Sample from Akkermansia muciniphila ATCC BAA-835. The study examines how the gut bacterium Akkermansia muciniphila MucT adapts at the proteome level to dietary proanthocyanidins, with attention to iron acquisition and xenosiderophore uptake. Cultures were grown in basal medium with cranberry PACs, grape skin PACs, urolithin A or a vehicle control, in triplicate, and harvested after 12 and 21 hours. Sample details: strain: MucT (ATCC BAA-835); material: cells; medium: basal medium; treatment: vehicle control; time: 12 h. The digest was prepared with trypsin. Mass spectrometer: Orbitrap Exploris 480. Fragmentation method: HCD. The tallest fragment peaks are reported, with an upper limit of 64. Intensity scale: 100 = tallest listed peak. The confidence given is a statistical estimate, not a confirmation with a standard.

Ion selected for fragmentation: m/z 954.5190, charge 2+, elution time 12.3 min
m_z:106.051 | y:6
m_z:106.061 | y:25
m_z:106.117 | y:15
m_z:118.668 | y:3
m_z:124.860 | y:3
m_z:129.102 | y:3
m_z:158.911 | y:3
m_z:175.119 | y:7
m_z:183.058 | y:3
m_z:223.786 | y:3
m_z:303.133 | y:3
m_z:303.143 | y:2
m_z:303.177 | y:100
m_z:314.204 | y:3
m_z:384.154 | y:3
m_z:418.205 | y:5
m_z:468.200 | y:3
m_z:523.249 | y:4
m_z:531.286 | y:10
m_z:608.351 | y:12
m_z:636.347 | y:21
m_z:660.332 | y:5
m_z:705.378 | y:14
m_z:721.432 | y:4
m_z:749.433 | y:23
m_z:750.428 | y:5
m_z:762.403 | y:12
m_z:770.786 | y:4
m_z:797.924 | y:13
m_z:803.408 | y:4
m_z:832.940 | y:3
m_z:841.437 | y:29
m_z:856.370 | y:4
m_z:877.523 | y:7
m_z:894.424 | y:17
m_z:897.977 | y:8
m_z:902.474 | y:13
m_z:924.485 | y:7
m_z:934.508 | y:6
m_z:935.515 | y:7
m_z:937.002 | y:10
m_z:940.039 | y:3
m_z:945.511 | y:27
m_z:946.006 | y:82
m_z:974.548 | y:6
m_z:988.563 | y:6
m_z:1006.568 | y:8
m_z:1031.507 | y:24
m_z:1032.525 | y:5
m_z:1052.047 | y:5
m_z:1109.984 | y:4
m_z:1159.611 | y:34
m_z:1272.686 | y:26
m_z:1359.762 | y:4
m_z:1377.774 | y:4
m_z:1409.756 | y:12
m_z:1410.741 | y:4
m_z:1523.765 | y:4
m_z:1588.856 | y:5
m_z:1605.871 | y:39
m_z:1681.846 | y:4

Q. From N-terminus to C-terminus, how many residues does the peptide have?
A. A total of 16 residues.

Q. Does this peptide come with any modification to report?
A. Modifications to report: none.

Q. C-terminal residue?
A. Arginine, symbol R.

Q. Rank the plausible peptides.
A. LLSANHLKENKELDQR
Confidence in the match: 99%

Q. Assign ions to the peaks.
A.
y1 +R	175.119
y2 +Q	303.177
y3 +D	418.205
y4 +L	531.286
y5 +E	660.332
y7 +NK	902.474
y8 +E	1031.507
y9 +K	1159.611
y10 +L	1272.686
y11 +H	1409.756
y11^2+	705.378
y12 +N	1523.765
y12^2+	762.403
y13^2+ +A	797.924
y14 +S	1681.846
y14^2+	841.437
y15^2+ +L	897.977
b3 +LLS	314.204
b6 +ANH	636.347
b7 +L	749.433
b8 +K	877.523
b9 +E	1006.568
b12 +NKE	1377.774
b14 +LD	1605.871
b9-H2O	988.563
b12-H2O	1359.762
b14-NH3	1588.856
a6	608.351
a7	721.432
p-H2O^2+	945.511
p-NH3^2+	946.006

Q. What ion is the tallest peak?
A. The signal at m/z 303.177 corresponds to y2, namely the last 2 residues (QR), charge 1+.

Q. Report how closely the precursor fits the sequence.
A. Calculation gives m/z 954.5185, hence an error of +0.5 ppm.